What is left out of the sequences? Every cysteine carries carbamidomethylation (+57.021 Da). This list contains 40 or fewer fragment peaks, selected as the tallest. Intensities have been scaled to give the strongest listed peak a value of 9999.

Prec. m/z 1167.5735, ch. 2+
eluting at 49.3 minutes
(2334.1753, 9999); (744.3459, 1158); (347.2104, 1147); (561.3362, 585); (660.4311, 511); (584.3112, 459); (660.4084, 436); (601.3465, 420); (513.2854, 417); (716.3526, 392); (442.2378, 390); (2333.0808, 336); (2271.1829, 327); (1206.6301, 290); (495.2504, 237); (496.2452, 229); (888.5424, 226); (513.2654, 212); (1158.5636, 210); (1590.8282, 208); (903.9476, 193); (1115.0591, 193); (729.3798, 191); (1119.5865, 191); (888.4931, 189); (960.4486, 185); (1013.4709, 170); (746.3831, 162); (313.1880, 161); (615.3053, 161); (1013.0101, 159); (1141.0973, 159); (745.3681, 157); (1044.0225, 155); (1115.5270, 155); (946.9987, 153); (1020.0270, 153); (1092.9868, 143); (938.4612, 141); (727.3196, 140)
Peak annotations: 347.2104 (y_3) | 561.3362 (y_5) | 660.4084 (y_6) | 1119.5865 (y_10) | 1206.6301 (y_11) | 1590.8282 (y_15) | 313.1880 (b_3) | 442.2378 (b_4) | 513.2654 (b_5) | 584.3112 (b_6) | 744.3459 (b_7) | 938.4612 (y_18-NH3^2) | 495.2504 (b_5-H2O) | 496.2452 (b_5-NH3) | 727.3196 (b_7-NH3) | 1158.5636 (precursor-H2O^2) | 2334.1753 (precursor)
Ranked matches: {"AQLEAACPSTVSCADIVTLATR": "90%"}
Chemical formula: C96H164N28O35S2; Error: -1.3 ppm; Explained intensity: 75%; Source protein: Peroxidase 57 (PER57, Q43729); Protein positions: 103-124; Protein's organism: Arabidopsis thaliana

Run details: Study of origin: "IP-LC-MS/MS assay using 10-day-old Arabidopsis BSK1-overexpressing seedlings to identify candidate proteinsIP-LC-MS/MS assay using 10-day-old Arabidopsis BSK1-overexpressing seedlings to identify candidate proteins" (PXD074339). The sample was prepared from Arabidopsis thaliana. Seedling proteins extracted in sucrose/Tris buffer, anti-GFP magnetic bead immunoprecipitation, DTT reduction, iodoacetamide alkylation, trypsin digestion; Easy-nLC 1200 coupled to timsTOF Pro LC-MS/MS. Conditions of this sample: material: seedlings; time: 10 days; extract: anti-GFP immunoprecipitation. Protease used: trypsin. MS/MS on timsTOF Pro, fragmentation by CID.